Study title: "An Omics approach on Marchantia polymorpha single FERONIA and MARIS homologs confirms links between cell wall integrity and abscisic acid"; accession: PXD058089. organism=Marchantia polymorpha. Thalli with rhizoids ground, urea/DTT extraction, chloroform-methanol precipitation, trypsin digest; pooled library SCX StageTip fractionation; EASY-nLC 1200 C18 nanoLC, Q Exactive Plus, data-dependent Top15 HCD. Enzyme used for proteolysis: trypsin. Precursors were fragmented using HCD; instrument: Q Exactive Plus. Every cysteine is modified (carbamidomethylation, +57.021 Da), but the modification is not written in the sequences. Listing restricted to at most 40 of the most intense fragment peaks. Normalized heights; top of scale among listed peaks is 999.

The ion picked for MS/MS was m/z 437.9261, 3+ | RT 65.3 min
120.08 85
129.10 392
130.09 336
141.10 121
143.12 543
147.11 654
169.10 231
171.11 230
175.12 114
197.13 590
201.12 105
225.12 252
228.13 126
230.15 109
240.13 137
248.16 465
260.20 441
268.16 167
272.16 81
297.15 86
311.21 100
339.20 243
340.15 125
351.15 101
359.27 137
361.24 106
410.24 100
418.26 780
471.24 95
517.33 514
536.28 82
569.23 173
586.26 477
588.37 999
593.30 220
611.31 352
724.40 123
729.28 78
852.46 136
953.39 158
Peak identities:
y1 +K 147.11
y2 +T 248.16
y3 +L 361.24
y4 +G 418.26
y5 +V 517.33
y6 +A 588.37
b2 +AP 169.10
b3 +A 240.13
b4 +V 339.20
b5 +A 410.24
b8 +GSG 611.31
b9 +I 724.40
y1-18 129.10
y1-17 130.09
y2-18 230.15
y4-17^2 201.12
b7-18 536.28
b8-18 593.30
a2 141.10
a4 311.21
int. AV-28 143.12
int. AV 171.11
int. VAG 228.13
int. PAV 268.16
int. GLT 272.16
Call: APAVAGSGIAVGLTK, 0.99
Theoretical neutral mass: 1310.7558 Da | Bond coverage: 11 of 14 | Protein: 60S ribosomal protein L36 (AXG93_2839s1360, A0A176VE10) | Position in protein: 2-16 | Observed mass: 1310.756 Da